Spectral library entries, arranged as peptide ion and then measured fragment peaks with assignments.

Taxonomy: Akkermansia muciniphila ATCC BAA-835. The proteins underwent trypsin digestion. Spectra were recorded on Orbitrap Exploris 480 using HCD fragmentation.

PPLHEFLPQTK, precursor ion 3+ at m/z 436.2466
102.055; 1979 [imm E]
104.053; 1098
110.071; 3662 [imm H]
112.087; 966
115.087; 1148
119.081; 1445
120.081; 3610 [imm F]
129.102; 1941 [y1-H2O]
147.113; 1006 [y1]
158.093; 2050
172.108; 883
175.119; 4908
177.103; 1291 [b2-H2O]
183.149; 855
197.128; 831
199.180; 1355
205.097; 1172
209.134; 888
215.114; 4859
223.131; 1072 [b4++]
226.119; 2319 [int. PQ]
237.140; 1458 [y4++]
246.155; 1428
248.160; 2354 [y2]
287.652; 3044 [b5++]
327.167; 1092 [int. PQT]
347.190; 2322
361.186; 2198 [b6++]
362.180; 858
385.209; 1083
401.193; 4777
416.205; 1644
416.452; 1017
418.219; 1366
419.203; 6017
422.220; 1665
445.256; 2692 [b4]
451.737; 828
452.238; 1247
455.261; 845 [y4-H2O]
466.568; 881
473.272; 10000 [y4]
500.267; 3400 [y8++]
504.259; 1251
508.280; 1786
508.781; 2813
540.944; 1079
541.271; 2935
574.299; 3128 [b5]
577.310; 1198
586.353; 1676 [y5]
596.329; 1019 [y10-H2O++]
605.336; 2289 [y10++]
624.311; 1468 [int. PLHEF]
641.337; 836
641.832; 1223
643.388; 1132
644.392; 3283
699.346; 2718
721.365; 3425 [b6]
733.424; 1725 [y6]
737.401; 1143 [int. PLHEFL]
834.452; 1756 [b7]
862.469; 1324 [y7]
ID confidence: near certain, 99%

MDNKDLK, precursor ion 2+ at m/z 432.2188
101.107; 706 [imm K]
104.044; 537
104.053; 7514 [imm M]
110.071; 883
129.102; 10000 [y1-H2O]
130.086; 2993 [y1-NH3]
136.075; 566
147.113; 6246 [y1]
174.057; 616
175.119; 1703
187.143; 889
201.067; 915
219.078; 957 [a2]
226.118; 686
242.185; 968 [y2-H2O]
243.143; 599 [int. NK]
247.072; 1442 [b2]
247.143; 743
260.197; 7753 [y2]
262.147; 521
309.181; 972 [y5++]
317.217; 779
323.132; 635
343.205; 531
358.172; 2120 [int. DNK]
363.194; 1262
366.692; 986
375.223; 1725 [y3]
400.718; 536
401.226; 1591
411.216; 1037
414.206; 590
424.238; 2795
428.245; 607
445.272; 985
452.231; 612
455.182; 621
464.247; 5424
473.202; 2305
503.314; 857 [y4]
555.319; 813
556.303; 929
573.338; 1707
577.323; 1416
578.331; 1520
579.326; 1164
586.251; 1000
587.206; 622 [b5-NH3]
600.323; 529
604.239; 5832 [b5]
605.224; 638
617.359; 2668 [y5]
618.351; 668
678.371; 674
679.374; 758
701.359; 573
714.371; 965 [y6-H2O]
715.374; 1170
716.403; 606
717.322; 765 [b6]
732.387; 7740 [y6]
733.377; 1274
736.404; 6780
780.408; 669
ID confidence: near certain, 99%

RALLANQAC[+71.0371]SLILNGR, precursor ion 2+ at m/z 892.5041
110.071; 398
112.087; 244 [imm R-NH3]
120.081; 309
129.102; 475
157.109; 402 [y1-H2O]
158.092; 190 [y1-NH3]
171.077; 240
175.119; 718 [y1]
219.080; 503
232.141; 232 [y2]
247.076; 307
329.156; 452 [y3-NH3]
346.183; 194 [y3]
442.238; 364 [y4-NH3]
459.272; 305 [y4]
488.771; 207
597.814; 259 [b11-H2O++]
606.824; 230 [b11++]
663.372; 204 [b12++]
763.842; 252
767.443; 214 [b7]
772.465; 198 [y7]
781.347; 325
781.689; 289
785.382; 305
829.355; 195
838.492; 279 [b8]
839.990; 252
856.973; 457
863.987; 226
870.505; 192
870.990; 194
871.492; 611
871.983; 299
874.967; 315
875.472; 464
877.473; 261
883.506; 1850 [prec-H2O++]
883.989; 10000 [prec-NH3++]
884.968; 459
922.401; 513
946.522; 201 [y8]
971.939; 200
1012.534; 188 [b9]
1017.564; 353 [y9]
1054.580; 365
1079.497; 217
1099.555; 341 [b10]
1122.999; 204
1141.642; 228
1145.596; 243 [y10]
1171.524; 451
1212.647; 679 [b11]
1215.125; 202
1215.559; 254
1259.635; 266 [y11]
1297.750; 245 [a12]
1325.738; 893 [b12]
1330.698; 327 [y12]
1438.816; 472 [b13]
1443.777; 189 [y13]
1609.898; 267 [b15]
1610.880; 188 [y15-NH3]
1627.911; 529 [y15]
ID confidence: very likely, 90%

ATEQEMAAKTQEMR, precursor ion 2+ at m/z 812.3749
101.071; 558 [imm Q]
102.055; 946 [imm E]
110.071; 515
129.102; 770
145.097; 698 [a2]
155.081; 1270 [b2-H2O]
173.092; 1085 [b2]
175.119; 1561 [y1]
240.098; 1361 [int. EQ-H2O]
244.165; 703
258.108; 2155 [int. EQ]
284.123; 2038 [b3-H2O]
302.134; 733 [b3]
306.159; 3475 [y2]
319.161; 981
359.157; 676 [int. TEQ]
369.139; 832 [int. EQE-H2O]
387.151; 884 [int. EQE]
389.147; 437 [int. QEM]
412.183; 559 [b4-H2O]
430.192; 1523 [b4]
435.203; 965 [y3]
514.208; 440
531.234; 461
533.262; 1300 [y9++]
541.225; 1052 [b5-H2O]
542.211; 607 [b5-NH3]
559.235; 2791 [b5]
563.259; 1583 [y4]
597.249; 566
597.782; 1059 [y10++]
614.274; 470
652.806; 1073 [y11-H2O++]
653.301; 2453 [y11-NH3++]
661.812; 3095 [y11++]
664.308; 6024 [y5]
672.264; 684 [b6-H2O]
690.274; 1063 [b6]
708.816; 804
717.328; 1568 [y12-H2O++]
726.334; 4316 [y12++]
743.299; 727 [b7-H2O]
761.311; 983 [b7]
768.338; 535 [y13-NH3++]
772.842; 448
776.858; 2301 [y13++]
790.369; 654
792.402; 5517 [y6]
794.353; 546
794.866; 597
803.372; 3518 [prec-H2O++]
803.867; 3820 [prec-NH3++]
806.105; 544
832.349; 723 [b8]
863.440; 8287 [y7]
934.477; 10000 [y8]
1061.496; 667 [b10]
1065.517; 9537 [y9]
1176.538; 488 [y10-H2O]
1194.559; 6261 [y10]
1305.586; 561 [y11-NH3]
1318.597; 741 [b12]
1322.616; 2092 [y11]
1451.658; 860 [y12]
ID confidence: near certain, 99%